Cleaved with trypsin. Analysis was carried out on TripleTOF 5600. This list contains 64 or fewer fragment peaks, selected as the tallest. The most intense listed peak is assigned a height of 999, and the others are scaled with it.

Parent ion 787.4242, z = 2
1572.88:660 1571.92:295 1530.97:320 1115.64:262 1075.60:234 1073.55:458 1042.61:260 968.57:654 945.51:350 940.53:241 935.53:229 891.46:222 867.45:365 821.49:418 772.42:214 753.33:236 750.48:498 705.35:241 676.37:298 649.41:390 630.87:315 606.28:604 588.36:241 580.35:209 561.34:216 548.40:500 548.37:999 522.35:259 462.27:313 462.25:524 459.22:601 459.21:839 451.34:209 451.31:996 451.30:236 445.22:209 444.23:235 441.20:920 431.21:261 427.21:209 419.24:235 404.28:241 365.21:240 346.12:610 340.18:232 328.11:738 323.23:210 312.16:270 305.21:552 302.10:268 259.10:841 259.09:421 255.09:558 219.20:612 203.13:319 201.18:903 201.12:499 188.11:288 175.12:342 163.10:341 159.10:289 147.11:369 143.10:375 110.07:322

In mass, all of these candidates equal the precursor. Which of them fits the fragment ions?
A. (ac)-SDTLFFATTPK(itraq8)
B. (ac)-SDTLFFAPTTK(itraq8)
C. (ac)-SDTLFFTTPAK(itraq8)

Choice A, (ac)-SDTLFFATTPK(itraq8).

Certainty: 99%
Marked peaks:
548.37 y(2)
451.31 y(1)
441.20 b(4)-H2O
459.21 b(4)
328.11 b(3)-H2O
968.57 y(6)
346.12 b(3)
606.28 b(5)
750.48 y(4)
821.49 y(5)
649.41 y(3)
1115.64 y(7)